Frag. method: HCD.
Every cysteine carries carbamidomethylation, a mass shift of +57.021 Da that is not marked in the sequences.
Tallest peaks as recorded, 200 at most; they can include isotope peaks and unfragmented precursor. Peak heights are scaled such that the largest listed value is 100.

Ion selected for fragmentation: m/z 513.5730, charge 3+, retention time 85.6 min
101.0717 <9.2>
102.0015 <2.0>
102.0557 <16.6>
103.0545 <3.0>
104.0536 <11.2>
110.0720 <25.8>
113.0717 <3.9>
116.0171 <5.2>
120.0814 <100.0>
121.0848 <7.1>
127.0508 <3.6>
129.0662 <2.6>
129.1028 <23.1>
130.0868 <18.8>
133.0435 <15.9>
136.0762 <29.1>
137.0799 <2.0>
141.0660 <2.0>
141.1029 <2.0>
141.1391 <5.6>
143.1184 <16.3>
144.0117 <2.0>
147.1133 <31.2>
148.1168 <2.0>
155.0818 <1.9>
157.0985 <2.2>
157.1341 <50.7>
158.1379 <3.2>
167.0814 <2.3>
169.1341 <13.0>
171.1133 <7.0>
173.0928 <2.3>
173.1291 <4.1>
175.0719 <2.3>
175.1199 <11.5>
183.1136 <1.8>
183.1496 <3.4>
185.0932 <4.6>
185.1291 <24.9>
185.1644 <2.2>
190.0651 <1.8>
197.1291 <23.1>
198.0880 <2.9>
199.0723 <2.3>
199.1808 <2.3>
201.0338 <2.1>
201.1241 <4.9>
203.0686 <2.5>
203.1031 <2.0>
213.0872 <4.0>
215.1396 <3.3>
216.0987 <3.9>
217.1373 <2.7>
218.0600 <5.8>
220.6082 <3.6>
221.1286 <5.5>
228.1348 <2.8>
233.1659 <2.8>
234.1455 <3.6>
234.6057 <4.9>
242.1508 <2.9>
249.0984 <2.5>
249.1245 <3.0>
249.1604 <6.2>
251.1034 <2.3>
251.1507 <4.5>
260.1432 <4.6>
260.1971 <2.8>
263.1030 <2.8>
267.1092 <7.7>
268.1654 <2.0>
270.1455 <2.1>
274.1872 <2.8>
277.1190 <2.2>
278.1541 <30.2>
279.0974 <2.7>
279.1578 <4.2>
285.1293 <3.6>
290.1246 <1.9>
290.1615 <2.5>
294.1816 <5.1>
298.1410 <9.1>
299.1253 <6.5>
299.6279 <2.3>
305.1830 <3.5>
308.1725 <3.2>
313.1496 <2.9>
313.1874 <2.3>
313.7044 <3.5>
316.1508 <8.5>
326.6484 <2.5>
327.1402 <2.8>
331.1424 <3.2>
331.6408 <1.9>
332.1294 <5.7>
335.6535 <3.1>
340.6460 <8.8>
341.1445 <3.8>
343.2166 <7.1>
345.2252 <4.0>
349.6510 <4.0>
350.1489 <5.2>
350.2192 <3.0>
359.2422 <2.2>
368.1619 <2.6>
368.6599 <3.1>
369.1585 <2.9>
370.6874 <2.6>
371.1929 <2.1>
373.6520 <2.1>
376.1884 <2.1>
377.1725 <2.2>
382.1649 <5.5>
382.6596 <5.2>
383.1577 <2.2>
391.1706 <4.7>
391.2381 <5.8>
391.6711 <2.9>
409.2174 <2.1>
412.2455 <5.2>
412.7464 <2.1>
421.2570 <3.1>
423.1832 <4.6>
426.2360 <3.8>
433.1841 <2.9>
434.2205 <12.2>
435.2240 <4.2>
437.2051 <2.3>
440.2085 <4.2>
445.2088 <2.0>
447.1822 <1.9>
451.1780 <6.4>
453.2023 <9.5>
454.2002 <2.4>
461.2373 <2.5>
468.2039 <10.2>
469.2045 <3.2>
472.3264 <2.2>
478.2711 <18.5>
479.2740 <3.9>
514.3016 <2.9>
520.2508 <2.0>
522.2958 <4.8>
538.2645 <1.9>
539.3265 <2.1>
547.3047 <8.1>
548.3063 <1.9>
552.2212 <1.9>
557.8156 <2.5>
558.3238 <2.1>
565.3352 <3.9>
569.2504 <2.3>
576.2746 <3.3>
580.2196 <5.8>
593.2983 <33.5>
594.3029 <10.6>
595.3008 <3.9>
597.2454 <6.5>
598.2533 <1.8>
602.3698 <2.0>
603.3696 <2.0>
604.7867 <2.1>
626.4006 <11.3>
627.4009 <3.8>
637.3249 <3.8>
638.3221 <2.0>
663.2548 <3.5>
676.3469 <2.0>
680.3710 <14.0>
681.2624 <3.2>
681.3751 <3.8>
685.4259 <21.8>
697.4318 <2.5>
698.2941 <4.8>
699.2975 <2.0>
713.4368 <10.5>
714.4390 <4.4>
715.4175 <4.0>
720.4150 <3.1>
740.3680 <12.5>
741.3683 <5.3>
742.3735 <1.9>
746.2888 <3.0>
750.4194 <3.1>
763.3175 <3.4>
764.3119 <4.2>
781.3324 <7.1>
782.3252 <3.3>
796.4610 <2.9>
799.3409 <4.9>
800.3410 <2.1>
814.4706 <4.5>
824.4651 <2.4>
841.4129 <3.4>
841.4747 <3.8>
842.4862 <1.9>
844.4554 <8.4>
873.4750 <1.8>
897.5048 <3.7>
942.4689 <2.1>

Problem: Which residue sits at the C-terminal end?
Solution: It is lysine (K).

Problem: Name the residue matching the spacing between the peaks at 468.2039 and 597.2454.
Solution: The separation is 129.0415, consistent with glutamate (E) at residue mass 129.0426.

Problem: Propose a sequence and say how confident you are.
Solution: CGIHETTFN[+0.9840]SIMK (0.99)

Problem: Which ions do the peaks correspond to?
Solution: 147.1133 = y1 +K, 278.1541 = y2 +M, 391.2381 = y3 +I, 478.2711 = y4 +S, 593.2983 = y5 +N[+0.9840], 740.3680 = y6 +F, 370.6874 = y6^2, 841.4129 = y7 +T, 942.4689 = y8 +T, 604.7867 = y10^2 +HE, 218.0600 = b2 +CG, 331.1424 = b3 +I, 468.2039 = b4 +H, 234.6057 = b4^2, 597.2454 = b5 +E, 299.1253 = b5^2, 698.2941 = b6 +T, 349.6510 = b6^2, 799.3409 = b7 +T, 129.1028 = y1-18, 130.0868 = y1-17, 260.1432 = y2-18, 576.2746 = y5-17, 290.1246 = b5-18^2, 340.6460 = b6-18^2, 781.3324 = b7-18, 391.1706 = b7-18^2, 133.0435 = a1, 190.0651 = a2, 440.2085 = a4, 569.2504 = a5, 143.1184 = internal-GI-28, 171.1133 = internal-GI, 173.1291 = internal-SI-28, 175.0719 = internal-N[+0.9840]S-28, 183.1136 = internal-SI-18, 185.0932 = internal-TT-18, 201.1241 = internal-SI, 203.0686 = internal-N[+0.9840]S, 203.1031 = internal-TT, 221.1286 = internal-TF-28, 249.0984 = internal-HE-18, 249.1245 = internal-TF, 251.1507 = internal-IH, 263.1030 = internal-FN[+0.9840], 267.1092 = internal-HE, 298.1410 = internal-N[+0.9840]SI-18, 308.1725 = internal-GIH, 316.1508 = internal-N[+0.9840]SI, 469.2045 = internal-HETT, 102.0557 = E immonium, 104.0536 = M immonium, 110.0720 = H immonium, 120.0814 = F immonium, 121.0848 = F immonium 13C, 148.1168 = y1 13C, 279.1578 = y2 13C, 299.6279 = b5^2 13C, 341.1445 = b6-18^2 13C, 371.1929 = y6^2 13C, 391.6711 = b7-18^2 13C, 479.2740 = y4 13C, 594.3029 = y5 13C, 595.3008 = y5 13C2, 598.2533 = b5 13C, 699.2975 = b6 13C, 741.3683 = y6 13C, 742.3735 = y6 13C2, 800.3410 = b7 13C